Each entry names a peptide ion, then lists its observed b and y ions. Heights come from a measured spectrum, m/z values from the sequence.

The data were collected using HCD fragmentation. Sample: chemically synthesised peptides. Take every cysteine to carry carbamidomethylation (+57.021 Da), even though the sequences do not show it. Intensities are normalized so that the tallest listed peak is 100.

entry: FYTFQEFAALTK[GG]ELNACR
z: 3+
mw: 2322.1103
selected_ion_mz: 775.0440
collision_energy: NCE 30
masses: [175.119, 311.139, 335.150, 406.187, 412.187, 502.751, 520.230, 553.275, 559.255, 609.817, 633.314, 645.335, 680.854, 754.388, 762.356, 816.356, 818.909, 882.939, 956.473, 1004.494, 1006.997, 1034.462, 1088.528, 1105.542, 1218.626, 1289.663, 1360.700, 1507.769, 1636.811]
heights: [22, 95, 29, 45, 46, 25, 81, 46, 6, 25, 69, 20, 21, 27, 100, 6, 31, 31, 29, 59, 46, 5, 22, 99, 50, 43, 28, 15, 9]
ion: ["y1", "b2", "y2", "y3", "b3", "y7^2", "y4", "y8^2", "b4", "y9^2", "y5", "y10^2", "y11^2", "y12^2", "y6", "b6", "y13^2", "y14^2", "y15^2", "y7", "y16^2", "b8", "y17^2", "y8", "y9", "y10", "y11", "y12", "y13"]

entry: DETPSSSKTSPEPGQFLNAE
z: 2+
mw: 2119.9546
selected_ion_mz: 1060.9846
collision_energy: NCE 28
masses: [148.060, 219.098, 245.077, 333.140, 346.124, 446.225, 530.209, 593.293, 617.241, 672.302, 704.273, 721.352, 764.842, 832.368, 838.376, 875.426, 888.426, 894.918, 933.416, 938.950, 951.939, 987.458, 1004.468, 1020.448, 1101.521, 1188.553, 1246.543, 1289.601, 1417.696, 1528.676]
heights: [3, 10, 33, 26, 25, 20, 3, 15, 3, 1, 5, 3, 11, 4, 22, 100, 74, 8, 15, 10, 7, 28, 2, 29, 23, 6, 48, 2, 3, 2]
ion: ["y1", "y2", "b2", "y3", "b3", "y4", "b5", "y5", "b6", "b13^2", "b7", "y6", "b15^2", "b8", "b16^2", "y8", "y17^2", "b17^2", "b9", "y18^2", "b18^2", "b19^2", "y9", "b10", "y10", "y11", "b12", "y12", "y13", "b15"]

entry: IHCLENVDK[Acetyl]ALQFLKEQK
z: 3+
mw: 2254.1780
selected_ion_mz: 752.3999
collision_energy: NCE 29
masses: [147.113, 251.150, 275.171, 396.734, 404.214, 411.181, 517.306, 524.265, 532.309, 552.824, 576.279, 611.798, 637.877, 645.393, 653.308, 668.340, 695.390, 744.925, 767.350, 792.461, 801.946, 920.520, 923.009, 981.446, 991.014, 1003.025, 1033.604, 1071.554, 1104.641, 1151.551, 1222.589, 1274.747, 1335.673, 1389.774]
heights: [15, 90, 12, 2, 12, 25, 11, 4, 23, 4, 14, 15, 13, 15, 10, 3, 8, 3, 9, 34, 9, 31, 19, 18, 3, 100, 25, 3, 20, 7, 16, 6, 3, 8]
ion: ["y1", "b2", "y2", "y6^2", "y3", "b3", "y8^2", "b4", "y4", "y9^2", "b9^2", "b10^2", "y10^2", "y5", "b5", "b11^2", "y11^2", "y12^2", "b6", "y6", "y13^2", "y7", "y15^2", "b8", "b16^2", "y16^2", "y8", "y17^2", "y9", "b9", "b10", "y10", "b11", "y11"]

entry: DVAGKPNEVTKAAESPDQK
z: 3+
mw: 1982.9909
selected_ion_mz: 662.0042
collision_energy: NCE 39
masses: [147.113, 215.103, 244.129, 275.171, 286.140, 343.161, 390.198, 487.251, 568.309, 574.283, 703.326, 757.378, 774.363, 811.394, 845.400, 885.455, 910.463, 973.495, 1011.511, 1074.543, 1173.611]
heights: [32, 100, 4, 61, 21, 21, 14, 86, 7, 50, 14, 21, 29, 14, 39, 7, 7, 11, 4, 14, 4]
ion: ["y1", "b2", "y4^2", "y2", "b3", "b4", "y3", "y4", "b6", "y5", "y6", "y14^2", "y7", "b8", "y8", "y17^2", "b9", "y9", "b10", "y10", "y11"]

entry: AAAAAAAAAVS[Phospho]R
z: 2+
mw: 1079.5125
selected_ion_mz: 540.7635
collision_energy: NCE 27
masses: [143.081, 175.119, 214.119, 285.156, 342.117, 356.193, 398.689, 427.230, 441.186, 469.726, 498.267, 512.223, 569.304, 583.260, 640.341, 654.297, 725.334, 796.371, 867.408, 938.445]
heights: [47, 10, 91, 100, 9, 84, 3, 68, 5, 6, 33, 30, 17, 49, 3, 76, 95, 74, 34, 18]
ion: ["b2", "y1", "b3", "b4", "y2", "b5", "y8^2", "b6", "y3", "y10^2", "b7", "y4", "b8", "y5", "b9", "y6", "y7", "y8", "y9", "y10"]

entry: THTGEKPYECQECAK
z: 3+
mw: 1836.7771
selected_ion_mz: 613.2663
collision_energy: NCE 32
masses: [147.113, 218.150, 239.114, 340.162, 376.190, 378.181, 457.722, 507.223, 522.243, 526.226, 592.739, 602.259, 635.282, 654.321, 656.787, 666.288, 721.308, 730.809, 749.819, 795.312, 800.343, 810.825, 846.343, 924.355, 1087.418, 1184.471, 1312.566]
heights: [10, 8, 100, 11, 2, 13, 2, 7, 2, 6, 23, 3, 6, 4, 19, 3, 2, 4, 29, 22, 99, 2, 2, 22, 13, 65, 2]
ion: ["y1", "y2", "b2", "b3", "b7^2", "y3", "b8^2", "y4", "b9^2", "b5", "y9^2", "b10^2", "y5", "b6", "y10^2", "b11^2", "y11^2", "b12^2", "y12^2", "y6", "y13^2", "b13^2", "b14^2", "y7", "y8", "y9", "y10"]

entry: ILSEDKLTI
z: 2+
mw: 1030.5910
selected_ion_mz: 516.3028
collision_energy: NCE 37
masses: [132.102, 227.175, 233.150, 314.207, 459.761, 474.329, 558.277, 589.356, 686.372, 718.398, 799.456, 805.430, 900.504, 918.514]
heights: [62, 100, 38, 12, 5, 38, 10, 31, 62, 14, 10, 62, 12, 19]
ion: ["y1", "b2", "y2", "b3", "y8^2", "y4", "b5", "y5", "b6", "y6", "b7", "y7", "b8", "y8"]